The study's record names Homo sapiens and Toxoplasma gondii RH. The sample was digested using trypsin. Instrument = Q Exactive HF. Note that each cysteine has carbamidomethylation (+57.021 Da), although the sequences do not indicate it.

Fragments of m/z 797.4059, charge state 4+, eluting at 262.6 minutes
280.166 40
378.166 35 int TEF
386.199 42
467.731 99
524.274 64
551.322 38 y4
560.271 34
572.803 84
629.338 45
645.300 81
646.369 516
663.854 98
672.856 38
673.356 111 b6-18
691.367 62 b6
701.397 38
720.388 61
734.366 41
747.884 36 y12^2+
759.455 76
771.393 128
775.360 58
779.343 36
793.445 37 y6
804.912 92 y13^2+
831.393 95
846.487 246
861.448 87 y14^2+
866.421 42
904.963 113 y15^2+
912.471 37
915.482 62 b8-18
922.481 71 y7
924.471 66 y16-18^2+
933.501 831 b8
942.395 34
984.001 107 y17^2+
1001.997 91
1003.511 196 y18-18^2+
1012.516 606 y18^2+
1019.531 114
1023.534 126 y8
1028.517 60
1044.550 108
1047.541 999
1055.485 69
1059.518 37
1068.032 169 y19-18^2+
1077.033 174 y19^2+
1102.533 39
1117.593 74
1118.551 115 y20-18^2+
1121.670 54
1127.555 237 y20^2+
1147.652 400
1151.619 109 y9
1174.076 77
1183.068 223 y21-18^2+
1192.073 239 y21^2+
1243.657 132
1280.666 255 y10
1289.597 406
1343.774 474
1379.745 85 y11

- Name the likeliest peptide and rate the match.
  ITVTEFIETEGTGSLNDVEKTELEKEFK
Estimated confidence: 99%
Probable co-eluting peptide: HHGPQTLYLPVTLSSIPVFQR, charge 3, m/z 797.44; its peaks: y5 646.37, y6 759.46, b7 771.39, y7 846.49, b9 1047.54, y10 1147.65, b11 1243.66, y12 1343.77